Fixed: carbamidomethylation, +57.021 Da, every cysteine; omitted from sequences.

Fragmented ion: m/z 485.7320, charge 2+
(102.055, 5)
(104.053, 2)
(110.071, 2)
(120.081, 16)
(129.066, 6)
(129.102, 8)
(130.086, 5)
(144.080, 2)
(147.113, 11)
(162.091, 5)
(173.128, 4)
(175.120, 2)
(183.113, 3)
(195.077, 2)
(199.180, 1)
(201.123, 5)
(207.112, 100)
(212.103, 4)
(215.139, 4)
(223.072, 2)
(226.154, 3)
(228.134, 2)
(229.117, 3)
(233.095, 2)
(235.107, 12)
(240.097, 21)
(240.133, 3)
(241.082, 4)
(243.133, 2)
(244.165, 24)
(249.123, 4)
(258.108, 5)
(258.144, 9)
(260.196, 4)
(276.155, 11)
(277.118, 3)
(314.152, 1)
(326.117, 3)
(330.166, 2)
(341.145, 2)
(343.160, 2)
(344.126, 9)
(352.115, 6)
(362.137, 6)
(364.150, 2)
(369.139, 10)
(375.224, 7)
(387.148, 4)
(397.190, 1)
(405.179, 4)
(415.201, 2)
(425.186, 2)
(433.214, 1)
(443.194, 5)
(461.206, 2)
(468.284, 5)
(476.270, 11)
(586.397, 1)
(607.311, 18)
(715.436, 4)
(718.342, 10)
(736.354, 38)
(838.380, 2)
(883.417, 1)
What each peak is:
y1 +K	147.11
y2 +E	276.16
y3 +V	375.22
y4 +T	476.27
y5 +M	607.31
y6 +E	736.35
y7 +F	883.42
b2 +SF	235.11
b3 +E	364.15
y1-H2O	129.10
y1-NH3	130.09
y2-H2O	258.14
y6-H2O	718.34
y7-H2O^2	433.21
a2	207.11
internal-TV-CO	173.13
internal-TV-H2O	183.11
internal-TV	201.12
internal-VE	229.12
internal-MT	233.10
internal-FE-CO	249.12
internal-FE	277.12
internal-TVE	330.17
internal-EMT-H2O	344.13
internal-EMT	362.14
internal-EMTV	461.21
imm. E	102.06
imm. M	104.05
imm. F	120.08
Best hit: SFEMTVEK
Conf.: 99%
Precursor mass error: +1.8 ppm | Explained intensity: 67% | Bond coverage: 7 of 7 | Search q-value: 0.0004 | Measured neutral mass: 969.449 Da

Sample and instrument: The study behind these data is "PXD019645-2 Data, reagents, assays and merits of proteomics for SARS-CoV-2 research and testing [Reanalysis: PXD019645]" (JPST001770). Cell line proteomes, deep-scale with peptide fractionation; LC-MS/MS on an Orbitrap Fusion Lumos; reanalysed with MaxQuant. Digestion of the proteins employed trypsin. Source instrument: Orbitrap Fusion Lumos.